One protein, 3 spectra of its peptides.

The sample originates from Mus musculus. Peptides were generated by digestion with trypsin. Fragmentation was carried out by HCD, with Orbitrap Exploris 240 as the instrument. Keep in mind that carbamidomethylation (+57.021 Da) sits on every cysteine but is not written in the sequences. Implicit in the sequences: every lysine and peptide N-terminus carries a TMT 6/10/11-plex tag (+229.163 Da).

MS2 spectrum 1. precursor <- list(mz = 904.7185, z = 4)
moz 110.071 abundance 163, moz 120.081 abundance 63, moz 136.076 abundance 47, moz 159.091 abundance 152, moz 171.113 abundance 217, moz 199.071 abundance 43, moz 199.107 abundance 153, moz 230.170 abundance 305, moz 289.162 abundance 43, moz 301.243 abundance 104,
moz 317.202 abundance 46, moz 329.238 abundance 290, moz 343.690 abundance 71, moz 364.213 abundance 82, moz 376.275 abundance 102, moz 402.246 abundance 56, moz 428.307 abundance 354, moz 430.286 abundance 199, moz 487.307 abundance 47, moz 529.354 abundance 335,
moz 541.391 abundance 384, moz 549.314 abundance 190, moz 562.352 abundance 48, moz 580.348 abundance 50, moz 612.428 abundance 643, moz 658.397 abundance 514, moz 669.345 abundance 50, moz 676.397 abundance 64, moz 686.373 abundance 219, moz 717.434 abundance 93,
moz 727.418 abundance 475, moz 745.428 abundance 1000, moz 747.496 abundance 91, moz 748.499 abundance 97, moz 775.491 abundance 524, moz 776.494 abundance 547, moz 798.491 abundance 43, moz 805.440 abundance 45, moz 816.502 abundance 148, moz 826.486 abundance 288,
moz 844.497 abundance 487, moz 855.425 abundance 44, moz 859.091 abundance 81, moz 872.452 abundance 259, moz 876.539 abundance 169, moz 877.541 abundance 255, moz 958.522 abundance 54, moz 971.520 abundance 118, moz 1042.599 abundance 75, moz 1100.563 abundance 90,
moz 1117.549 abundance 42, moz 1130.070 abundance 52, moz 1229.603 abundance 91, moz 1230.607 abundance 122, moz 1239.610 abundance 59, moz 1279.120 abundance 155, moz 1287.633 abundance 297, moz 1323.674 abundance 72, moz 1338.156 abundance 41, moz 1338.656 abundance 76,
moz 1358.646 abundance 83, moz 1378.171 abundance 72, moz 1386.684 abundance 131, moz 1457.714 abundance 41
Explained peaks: y2+ +RN = 289.162, y3+ +L = 402.246, y4+ +F = 549.314, y5+ +H = 686.373, y5++ = 343.690, y6+ +W = 872.452, y7+ +V = 971.520, y8+ +E = 1100.563, y9+ +E = 1229.603, y10+ +E = 1358.646, y11+ +V = 1457.714, y16++ = 1130.070, y19++ +PSM = 1287.633, y20++ +T = 1338.156, y21++ +P = 1386.684, b1+ +S = 317.202, b2+ +L = 430.286, b3+ +V = 529.354, b4+ +E = 658.397, b5+ +S = 745.428, b6+ +V = 844.497, b8+ +PT = 1042.599, y5-NH3+ = 669.345, y6-NH3+ = 855.425, y19-NH3++ = 1279.120, y21-NH3++ = 1378.171, b5-H2O+ = 727.418, b6-H2O+ = 826.486, a5+ = 717.434, a6+ = 816.502, internal PT-CO = 171.113, internal PT = 199.107, internal KE = 487.307, imm(H) = 110.071, imm(F) = 120.081, imm(W) = 159.091, intact tag = 230.170, y9+ iso1 = 1230.607, y20++ iso1 = 1338.656
Likeliest peptide: SLVESVPTPSMNKESNVEEEVWHFLRN
Conf.: high

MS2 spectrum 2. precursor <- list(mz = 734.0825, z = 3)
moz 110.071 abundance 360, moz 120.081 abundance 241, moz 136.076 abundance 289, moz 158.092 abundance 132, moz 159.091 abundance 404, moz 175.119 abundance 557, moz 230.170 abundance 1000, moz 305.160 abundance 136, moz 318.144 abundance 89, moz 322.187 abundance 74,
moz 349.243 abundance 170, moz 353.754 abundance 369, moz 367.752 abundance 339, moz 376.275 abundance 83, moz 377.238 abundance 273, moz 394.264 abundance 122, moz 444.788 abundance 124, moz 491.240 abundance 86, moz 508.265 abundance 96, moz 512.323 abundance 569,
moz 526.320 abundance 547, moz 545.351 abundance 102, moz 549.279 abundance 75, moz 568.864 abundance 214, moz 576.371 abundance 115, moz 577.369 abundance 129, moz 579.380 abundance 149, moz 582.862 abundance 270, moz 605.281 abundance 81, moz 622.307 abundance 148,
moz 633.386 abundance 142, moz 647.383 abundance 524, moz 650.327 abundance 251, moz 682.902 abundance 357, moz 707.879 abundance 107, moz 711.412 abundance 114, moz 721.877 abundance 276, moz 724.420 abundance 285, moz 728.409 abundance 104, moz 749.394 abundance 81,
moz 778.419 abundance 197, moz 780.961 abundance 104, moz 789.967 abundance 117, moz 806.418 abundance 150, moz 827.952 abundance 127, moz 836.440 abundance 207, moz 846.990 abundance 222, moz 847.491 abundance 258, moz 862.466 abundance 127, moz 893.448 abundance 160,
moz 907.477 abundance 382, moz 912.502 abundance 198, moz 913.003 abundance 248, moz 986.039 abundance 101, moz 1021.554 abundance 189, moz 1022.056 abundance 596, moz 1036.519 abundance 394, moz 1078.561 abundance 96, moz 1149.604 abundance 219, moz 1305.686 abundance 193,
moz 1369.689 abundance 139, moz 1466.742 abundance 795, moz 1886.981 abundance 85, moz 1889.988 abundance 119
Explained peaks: y1+ +R = 175.119, y2+ +F = 322.187, y3+ +W = 508.265, y4+ +N = 622.307, y6+ +TL = 836.440, y7+ +A = 907.477, y8+ +E = 1036.519, y9+ +L = 1149.604, y11+ +GY = 1369.689, y12+ +P = 1466.742, y13++ +K = 912.502, b1+ +F = 377.238, b2++ +K = 367.752, b4++ +PG = 444.788, b5++ +Y = 526.320, b6++ +L = 582.862, b7++ +E = 647.383, b8++ +A = 682.902, b10++ +TL = 789.967, b11++ +N = 846.990, y1-NH3+ = 158.092, y2-NH3+ = 305.160, y3-NH3+ = 491.240, y4-NH3+ = 605.281, b9-H2O++ = 724.420, b10-H2O++ = 780.961, a1+ = 349.243, prec-NH3+++ = 728.409, internal PGY = 318.144, imm(F) = 120.081, imm(Y) = 136.076, imm(W) = 159.091, intact tag = 230.170, b11++ iso1 = 847.491, y13++ iso1 = 913.003
Likeliest peptide: FKPGYLEATLNWFR
Conf.: high

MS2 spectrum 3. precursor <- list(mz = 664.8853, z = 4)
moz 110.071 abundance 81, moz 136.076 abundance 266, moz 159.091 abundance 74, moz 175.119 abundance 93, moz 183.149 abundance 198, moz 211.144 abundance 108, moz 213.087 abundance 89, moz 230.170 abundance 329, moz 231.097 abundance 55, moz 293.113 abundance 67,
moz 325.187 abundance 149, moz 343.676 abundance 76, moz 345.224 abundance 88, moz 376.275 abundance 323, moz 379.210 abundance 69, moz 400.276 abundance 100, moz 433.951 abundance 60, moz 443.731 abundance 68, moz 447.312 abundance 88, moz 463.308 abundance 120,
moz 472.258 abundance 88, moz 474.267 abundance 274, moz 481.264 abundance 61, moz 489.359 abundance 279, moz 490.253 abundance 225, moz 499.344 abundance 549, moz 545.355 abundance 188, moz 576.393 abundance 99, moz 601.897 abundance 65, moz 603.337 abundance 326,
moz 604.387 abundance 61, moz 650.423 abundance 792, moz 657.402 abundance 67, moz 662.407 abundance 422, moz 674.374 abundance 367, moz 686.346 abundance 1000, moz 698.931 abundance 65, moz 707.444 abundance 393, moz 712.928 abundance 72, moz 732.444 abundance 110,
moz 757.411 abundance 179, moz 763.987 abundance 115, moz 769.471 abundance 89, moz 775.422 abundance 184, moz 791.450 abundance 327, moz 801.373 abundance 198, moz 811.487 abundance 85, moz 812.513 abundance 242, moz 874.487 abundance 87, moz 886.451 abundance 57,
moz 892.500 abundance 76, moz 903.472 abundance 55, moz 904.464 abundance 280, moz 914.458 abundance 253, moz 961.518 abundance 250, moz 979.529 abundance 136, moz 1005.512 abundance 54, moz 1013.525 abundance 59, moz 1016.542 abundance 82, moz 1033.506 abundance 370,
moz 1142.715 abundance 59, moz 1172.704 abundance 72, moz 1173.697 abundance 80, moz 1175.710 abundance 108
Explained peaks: y1+ +K = 376.275, y2+ +I = 489.359, y3+ +D = 604.387, y4+ +Q = 732.444, y5++ +K = 545.355, y6++ +I = 601.897, y7++ +P = 650.423, y7+++ = 433.951, y8++ +N = 707.444, y9++ +L = 763.987, y10++ +P = 812.513, b2+ +ME = 490.253, b3+ +I = 603.337, b4+ +A = 674.374, b5+ +T = 775.422, b6+ +E = 904.464, b7+ +E = 1033.506, y8-NH3++ = 698.931, b5-H2O+ = 757.411, b6-H2O+ = 886.451, a7+ = 1005.512, internal PL-CO = 183.149, internal PL = 211.144, internal TE-H2O = 213.087, internal TE = 231.097, internal PLN = 325.187, internal PIKQD = 811.487, intact tag = 230.170
Likeliest peptide: MEIATEEPLNPIKQDIK
Conf.: high

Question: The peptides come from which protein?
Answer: Inorganic pyrophosphatase 2, mitochondrial (Ppa2, Q91VM9).

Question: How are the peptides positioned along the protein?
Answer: MEIATEEPLNPIKQDIK (101-117), FKPGYLEATLNWFR (221-234), SLVESVPTPSMNKESNVEEEVWHFLRN (304-330).

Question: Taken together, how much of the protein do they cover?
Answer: Sequence coverage: 58/330 residues, 18%.